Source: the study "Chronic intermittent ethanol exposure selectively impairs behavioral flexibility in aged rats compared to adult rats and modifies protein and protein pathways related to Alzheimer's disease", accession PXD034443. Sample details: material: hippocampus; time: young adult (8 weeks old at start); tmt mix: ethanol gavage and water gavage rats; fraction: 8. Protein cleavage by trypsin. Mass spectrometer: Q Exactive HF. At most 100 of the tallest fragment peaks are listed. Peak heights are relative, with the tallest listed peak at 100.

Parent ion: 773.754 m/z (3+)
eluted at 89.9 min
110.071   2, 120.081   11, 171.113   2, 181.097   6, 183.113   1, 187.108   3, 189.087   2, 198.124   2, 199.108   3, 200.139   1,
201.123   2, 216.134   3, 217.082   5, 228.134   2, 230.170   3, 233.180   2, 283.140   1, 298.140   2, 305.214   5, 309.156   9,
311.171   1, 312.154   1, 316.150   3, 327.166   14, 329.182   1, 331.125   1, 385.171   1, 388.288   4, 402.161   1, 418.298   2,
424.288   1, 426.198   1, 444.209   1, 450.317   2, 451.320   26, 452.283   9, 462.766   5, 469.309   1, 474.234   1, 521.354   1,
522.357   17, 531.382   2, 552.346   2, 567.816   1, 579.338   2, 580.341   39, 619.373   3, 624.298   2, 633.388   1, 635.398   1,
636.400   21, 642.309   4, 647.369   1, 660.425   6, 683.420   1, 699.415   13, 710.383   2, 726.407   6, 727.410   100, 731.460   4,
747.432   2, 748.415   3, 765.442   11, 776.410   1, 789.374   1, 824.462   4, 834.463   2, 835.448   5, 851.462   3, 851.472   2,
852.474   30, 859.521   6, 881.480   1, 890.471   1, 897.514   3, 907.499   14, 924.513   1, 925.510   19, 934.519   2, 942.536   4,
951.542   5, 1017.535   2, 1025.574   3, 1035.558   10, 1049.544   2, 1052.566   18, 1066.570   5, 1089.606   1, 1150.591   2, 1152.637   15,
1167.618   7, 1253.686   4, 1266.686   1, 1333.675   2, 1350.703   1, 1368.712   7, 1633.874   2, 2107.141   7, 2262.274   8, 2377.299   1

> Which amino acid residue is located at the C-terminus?
Lysine, i.e. K.

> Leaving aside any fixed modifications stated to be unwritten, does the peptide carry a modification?
Yes, it is modified: a TMTpro tag on the N-terminus and a TMTpro tag on K15.

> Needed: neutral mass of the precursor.
First m/z − 1.00728, then × 3: 2318.240 Da.

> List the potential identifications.
(+304.21)-FQFPTQVTDVSENAK(+304.21), probability 0.99

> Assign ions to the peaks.
ion	m/z
y1	451.320
y2	522.357
y3	636.400
y4	765.442
y5	852.474
y6	951.542
y7	1066.570
y8	1167.618
y9	1266.686
b1	452.283
b2	580.341
b3	727.410
b4	824.462
b5	925.510
b7	1152.637
b8	1253.686
b9	1368.712
y3-NH3	619.373
y4-H2O	747.432
y4-NH3	748.415
y5-H2O	834.463
y5-NH3	835.448
y6-NH3	934.519
y7-NH3	1049.544
y8-NH3	1150.591
b3-NH3	710.383
b5-H2O	907.499
b6-H2O	1035.558
b9-H2O	1350.703
a1	424.288
a2	552.346
a3	699.415
a5	897.514
int. PT-CO	171.113
int. PT-H2O	181.097
int. VT-H2O	183.113
int. VS	187.108
int. TD-CO	189.087
int. PT	199.108
int. QV-CO	200.139
int. VT	201.123
int. TD	217.082
int. QV	228.134
int. VTD-H2O	298.140
int. PTQ-H2O	309.156
int. TQV-H2O	311.171
int. VTD	316.150
int. PTQ	327.166
int. TQV	329.182
int. SEN	331.125
int. SENA	402.161
int. QVTD	444.209
int. QFPT	474.234
int. PTQVTD	642.309
immonium F	120.081
intact tag	305.214

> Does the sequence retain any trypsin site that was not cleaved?
No missed cleavages.

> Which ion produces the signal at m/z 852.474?
m/z: 852.474 | Ion: y5 | Description: the last 5 residues (SENAK), charge 1+

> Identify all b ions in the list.
b1, b2, b3, b4, b5, b7, b8 and b9.